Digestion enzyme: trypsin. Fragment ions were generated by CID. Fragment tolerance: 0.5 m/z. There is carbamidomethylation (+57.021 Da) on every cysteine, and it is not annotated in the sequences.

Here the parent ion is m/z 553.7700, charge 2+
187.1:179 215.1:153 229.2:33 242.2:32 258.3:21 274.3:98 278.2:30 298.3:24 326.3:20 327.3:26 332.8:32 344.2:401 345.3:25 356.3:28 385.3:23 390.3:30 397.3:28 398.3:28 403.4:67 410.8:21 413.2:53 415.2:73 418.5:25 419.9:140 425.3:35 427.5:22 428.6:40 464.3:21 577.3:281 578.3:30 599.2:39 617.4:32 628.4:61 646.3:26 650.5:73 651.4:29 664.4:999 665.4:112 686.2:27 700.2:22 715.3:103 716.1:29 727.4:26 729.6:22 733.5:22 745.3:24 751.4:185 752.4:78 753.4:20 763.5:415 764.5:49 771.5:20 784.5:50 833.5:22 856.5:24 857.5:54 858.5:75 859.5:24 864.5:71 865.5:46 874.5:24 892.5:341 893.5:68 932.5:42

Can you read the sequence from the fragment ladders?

The precursor m/z of 553.7700 at charge 2+ translates to a neutral mass of 1105.525 Da.

y series, read from the C-terminus, starting from water plus a proton (19.018):
y2 274.3: +255.3 = a gap consistent with R + V
y3 403.4: +129.1 = E
y5 577.3: +173.9 = a gap consistent with S + S
y6 664.4: +87.1 = S
y7 763.5: +99.1 = V
y8 892.5: +129.0 = E
Beyond the last y ion, up to the whole peptide (MH+): 214.0 = a gap consistent with D + V, or L/I + T

From a start of one proton (1.007), the b ions read from the N-terminal end:
b2 215.1: +214.1 = a gap consistent with D + V, or L/I + T
b3 344.2: +129.1 = E
b? 617.4: +273.2 = a gap consistent with C(+57.02) + L/I, or S + W
b? 833.5: +216.1 = a gap consistent with D + T, or E + S
b? 932.5: +99.0 = V
Delta (MH+ - H2O - last b): 156.0 = R

Given the precursor mass, the b ion at 617.4 and the y ion at 577.3 break bonds that are 87.2 apart: S
Given the precursor mass, the b ion at 617.4 and the y ion at 403.4 break bonds that are 86.7 apart: S

These singly charged ions give only part of the sequence: {214.1}EVSSSEVR.

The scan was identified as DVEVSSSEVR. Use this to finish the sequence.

Gap 214.1 -> DV (214.095)
The whole peptide comes to 1105.525 Da, against 1105.525 measured.

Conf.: 99%
Peak labels: y6 = 664.4, y7 = 763.5, b3 = 344.2, y8 = 892.5, y5 = 577.3, a2 = 187.1, b2 = 215.1, y6 M+1 = 665.4, y2 = 274.3, a4 = 415.2, y8 M+1 = 893.5, y3 = 403.4, y7 M+1 = 764.5, b9 = 932.5, b4-18 = 425.3, b6 = 617.4, y5 M+1 = 578.3, y6-18 = 646.3, y8-18 = 874.5, y3-18 = 385.3, b8 = 833.5, b3-18 = 326.3